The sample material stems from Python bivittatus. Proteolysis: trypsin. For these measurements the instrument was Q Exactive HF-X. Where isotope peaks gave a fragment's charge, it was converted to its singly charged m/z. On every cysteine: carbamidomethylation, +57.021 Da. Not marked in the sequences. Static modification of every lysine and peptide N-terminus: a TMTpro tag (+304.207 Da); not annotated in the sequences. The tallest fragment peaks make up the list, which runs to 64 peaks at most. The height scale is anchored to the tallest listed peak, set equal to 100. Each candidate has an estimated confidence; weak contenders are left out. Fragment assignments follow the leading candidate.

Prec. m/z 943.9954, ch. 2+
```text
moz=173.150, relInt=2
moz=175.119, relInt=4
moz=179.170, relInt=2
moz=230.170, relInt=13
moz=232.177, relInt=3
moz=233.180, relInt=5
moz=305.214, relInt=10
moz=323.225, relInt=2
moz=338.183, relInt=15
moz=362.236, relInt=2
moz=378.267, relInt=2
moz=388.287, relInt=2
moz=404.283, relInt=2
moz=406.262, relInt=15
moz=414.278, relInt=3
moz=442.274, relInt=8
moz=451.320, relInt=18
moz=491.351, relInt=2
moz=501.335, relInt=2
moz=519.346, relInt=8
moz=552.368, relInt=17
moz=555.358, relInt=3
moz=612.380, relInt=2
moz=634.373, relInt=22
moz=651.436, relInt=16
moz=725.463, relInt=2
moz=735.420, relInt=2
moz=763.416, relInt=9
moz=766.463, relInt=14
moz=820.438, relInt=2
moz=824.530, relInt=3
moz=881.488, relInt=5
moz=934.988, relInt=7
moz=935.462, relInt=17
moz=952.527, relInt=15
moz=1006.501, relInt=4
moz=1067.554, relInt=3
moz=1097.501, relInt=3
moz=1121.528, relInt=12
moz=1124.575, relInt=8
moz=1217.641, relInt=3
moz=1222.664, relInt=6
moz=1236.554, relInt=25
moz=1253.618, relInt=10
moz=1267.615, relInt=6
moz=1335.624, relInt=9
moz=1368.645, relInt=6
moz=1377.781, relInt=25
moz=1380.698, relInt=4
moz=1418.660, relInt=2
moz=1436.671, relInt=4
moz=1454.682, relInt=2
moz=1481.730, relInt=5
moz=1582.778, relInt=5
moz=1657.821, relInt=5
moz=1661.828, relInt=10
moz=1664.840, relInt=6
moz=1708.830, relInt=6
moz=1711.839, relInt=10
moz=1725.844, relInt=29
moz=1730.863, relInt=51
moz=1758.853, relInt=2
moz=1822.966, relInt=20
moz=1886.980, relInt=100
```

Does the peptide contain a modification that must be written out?
Modifications to report: none.

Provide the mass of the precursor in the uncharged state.
The m/z less the proton mass (1.00728), all multiplied by 2, is 1885.976 Da.

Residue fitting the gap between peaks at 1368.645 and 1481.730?
Between the peaks lies a gap of 113.085, matching leucine or isoleucine (L/I), for which the residue mass is 113.084.

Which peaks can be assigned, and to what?
451.320  y1 +K
552.368  y2 +T
651.436  y3 +V
766.463  y4 +D
881.488  y5 +D
952.527  y6 +A
1067.554  y7 +D
1124.575  y8 +G
1253.618  y9 +E
1368.645  y10 +D
1481.730  y11 +I
406.262  b1 +T
519.346  b2 +I
634.373  b3 +D
763.416  b4 +E
820.438  b5 +G
935.462  b6 +D
1006.501  b7 +A
1121.528  b8 +D
1236.554  b9 +D
1335.624  b10 +V
1436.671  b11 +T
501.335  b2-H2O
1418.660  b11-H2O
378.267  a1
491.351  a2
735.420  a4
934.988  parent-H2O++
1886.980  parent
305.214  cleaved tag

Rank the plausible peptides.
{"TIDEGDADDVTK": 0.99}

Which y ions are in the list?
y1, y2, y3, y4, y5, y6, y7, y8, y9, y10 and y11.

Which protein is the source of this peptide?
Lysine-specific demethylase (KDM3B, A0A9F2N904), residues 1570 to 1581.

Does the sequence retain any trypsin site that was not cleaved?
Missed cleavages: none.